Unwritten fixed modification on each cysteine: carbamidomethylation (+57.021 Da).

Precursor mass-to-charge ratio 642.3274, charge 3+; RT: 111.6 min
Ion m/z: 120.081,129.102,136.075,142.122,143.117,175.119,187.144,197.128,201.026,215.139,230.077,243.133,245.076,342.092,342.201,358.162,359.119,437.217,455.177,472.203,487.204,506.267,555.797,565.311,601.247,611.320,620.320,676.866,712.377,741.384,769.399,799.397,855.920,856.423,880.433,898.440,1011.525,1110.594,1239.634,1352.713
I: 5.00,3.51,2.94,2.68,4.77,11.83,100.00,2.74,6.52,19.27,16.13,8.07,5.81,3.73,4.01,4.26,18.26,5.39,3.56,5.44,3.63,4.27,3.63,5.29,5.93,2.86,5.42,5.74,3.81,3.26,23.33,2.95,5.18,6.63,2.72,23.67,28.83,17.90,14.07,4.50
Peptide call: TLNDELEVIEGFKFDR [confident, 99%]
Modified residues: none
Elemental formula: C86H133N21O29
Calculated monoisotopic mass: 1923.9578 Da
Error: +1.3 ppm
Matched intensity: 91%
Source protein: Heat shock protein 60 (GEV33_000343, A0A8J6HYM6)
Neutral mass: 1923.960 Da
Order not fixed by the main ion series: T1-L2, N3-D4, F14-D15
Assignments:
y1 175.119
y3 437.217
y4 565.311
y5 712.377
y6 769.399
y7 898.440
y8 1011.525
y8++ 506.267
y9 1110.594
y9++ 555.797
y10 1239.634
y10++ 620.320
y11 1352.713
y11++ 676.866
y12++ 741.384
y14++ 855.920
b2 215.139
y7-H2O 880.433
y10-H2O++ 611.320
b2-H2O 197.128
a2 187.144
int ND 230.077
int EL 243.133
int DE 245.076
int LEV 342.201
int DEL 358.162
int NDE 359.119
int LNDE 472.203
int DELE 487.204
Imm-F 120.081
y14++ isotope 856.423

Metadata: Source species: Tenebrio molitor. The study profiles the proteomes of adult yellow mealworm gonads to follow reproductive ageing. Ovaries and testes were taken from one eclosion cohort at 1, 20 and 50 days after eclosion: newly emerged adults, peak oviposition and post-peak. Enzyme: trypsin. These are HCD spectra acquired on Q Exactive HF.